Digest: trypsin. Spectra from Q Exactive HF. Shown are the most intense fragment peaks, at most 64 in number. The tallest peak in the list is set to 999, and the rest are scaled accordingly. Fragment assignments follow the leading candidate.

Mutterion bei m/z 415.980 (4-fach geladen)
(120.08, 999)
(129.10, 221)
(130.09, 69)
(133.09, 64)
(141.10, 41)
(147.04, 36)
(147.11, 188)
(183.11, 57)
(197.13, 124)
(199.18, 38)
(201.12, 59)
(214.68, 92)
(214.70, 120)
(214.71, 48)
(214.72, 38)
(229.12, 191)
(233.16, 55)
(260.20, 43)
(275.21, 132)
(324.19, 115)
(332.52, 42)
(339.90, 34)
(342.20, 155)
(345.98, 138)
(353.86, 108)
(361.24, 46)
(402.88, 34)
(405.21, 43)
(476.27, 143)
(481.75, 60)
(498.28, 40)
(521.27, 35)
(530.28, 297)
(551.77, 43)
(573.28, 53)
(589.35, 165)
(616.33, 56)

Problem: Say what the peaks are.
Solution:
147.11 y1 +K
275.21 y2 +K
616.33 y5 +PED
481.75 y8++ +AM[Oxidation]K
530.28 y9++ +P
353.86 y9+++
402.88 y10+++ +F
229.12 b2 +EV
342.20 b3 +L
129.10 y1-H2O
130.09 y1-NH3
498.28 y9-CH4SO++
521.27 y9-H2O++
324.19 b3-H2O
201.12 a2
120.08 immonium F

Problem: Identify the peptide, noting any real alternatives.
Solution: EVLLFPAM[Oxidation]KPEDKK
Probability: 99%

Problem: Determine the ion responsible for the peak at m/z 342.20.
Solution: The signal at m/z 342.20 is annotated b3: the first 3 residues (EVL), charge 1+.

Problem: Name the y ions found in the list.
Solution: y1, y2, y5, y8, y9 and y10.